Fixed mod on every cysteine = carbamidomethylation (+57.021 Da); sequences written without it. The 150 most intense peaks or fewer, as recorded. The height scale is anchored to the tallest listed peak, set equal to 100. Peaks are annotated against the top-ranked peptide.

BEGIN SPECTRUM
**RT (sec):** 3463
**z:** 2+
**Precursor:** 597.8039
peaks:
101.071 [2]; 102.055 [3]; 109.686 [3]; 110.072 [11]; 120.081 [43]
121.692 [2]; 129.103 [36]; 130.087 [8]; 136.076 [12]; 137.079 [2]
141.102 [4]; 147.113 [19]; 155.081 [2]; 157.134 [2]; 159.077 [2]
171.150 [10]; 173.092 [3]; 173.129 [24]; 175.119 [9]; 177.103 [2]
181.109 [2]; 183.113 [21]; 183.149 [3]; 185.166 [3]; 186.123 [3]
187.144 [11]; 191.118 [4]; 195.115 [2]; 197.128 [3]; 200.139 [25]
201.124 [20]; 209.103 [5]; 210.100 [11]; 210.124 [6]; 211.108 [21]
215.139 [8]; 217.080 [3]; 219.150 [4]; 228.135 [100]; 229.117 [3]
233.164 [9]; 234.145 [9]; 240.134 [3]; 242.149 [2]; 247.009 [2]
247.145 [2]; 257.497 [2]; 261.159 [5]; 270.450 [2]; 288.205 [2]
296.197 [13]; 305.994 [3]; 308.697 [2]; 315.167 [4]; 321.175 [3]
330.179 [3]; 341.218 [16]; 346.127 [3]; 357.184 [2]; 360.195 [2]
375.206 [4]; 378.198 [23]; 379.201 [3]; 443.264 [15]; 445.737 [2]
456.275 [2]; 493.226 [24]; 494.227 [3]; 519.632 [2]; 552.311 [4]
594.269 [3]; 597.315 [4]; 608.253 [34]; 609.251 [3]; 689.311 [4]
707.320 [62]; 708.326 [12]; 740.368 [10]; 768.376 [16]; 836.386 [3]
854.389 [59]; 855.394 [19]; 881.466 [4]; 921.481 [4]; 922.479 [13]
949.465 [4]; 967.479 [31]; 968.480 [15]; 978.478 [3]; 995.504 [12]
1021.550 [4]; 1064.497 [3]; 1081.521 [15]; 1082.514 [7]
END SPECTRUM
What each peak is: 147.113 y1; 234.145 y2; 321.175 y3; 378.198 y4; 493.226 y5; 608.253 y6; 707.320 y7; 854.389 y8; 967.479 y9; 1081.521 y10; 228.135 b2; 341.218 b3; 129.103 y1-H2O; 130.087 y1-NH3; 689.311 y7-H2O; 836.386 y8-H2O; 949.465 y9-H2O; 1064.497 y10-NH3; 210.124 b2-H2O; 211.108 b2-NH3; 200.139 a2; 219.150 int(FV-CO); 233.164 int(LF-CO); 247.145 int(FV); 261.159 int(LF); 375.206 int(NLF); 120.081 Imm-F; 379.201 y4 M+1; 494.227 y5 M+1; 609.251 y6 M+1; 708.326 y7 M+1; 855.394 y8 M+1; 968.480 y9 M+1
Interpretation: INLFVDN(+0.98)GSSK
Match probability: 0.99
Formula: C52H83N13O19
Monoisotopic mass: 1193.5928 Da
Backbone bonds with an ion: 10 of 10
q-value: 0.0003
Organism: Clostridioides difficile
Observed mass: 1193.593 Da
Stretches of unproven order: none

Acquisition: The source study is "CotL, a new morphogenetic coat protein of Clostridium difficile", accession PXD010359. Biological source: Clostridioides difficile 630. Sample details: strain: 630; material: spores; extract: total spore proteins, urea 8 M. The enzyme used for digestion was trypsin. Fragmentation was carried out by HCD, with Q Exactive HF as the instrument.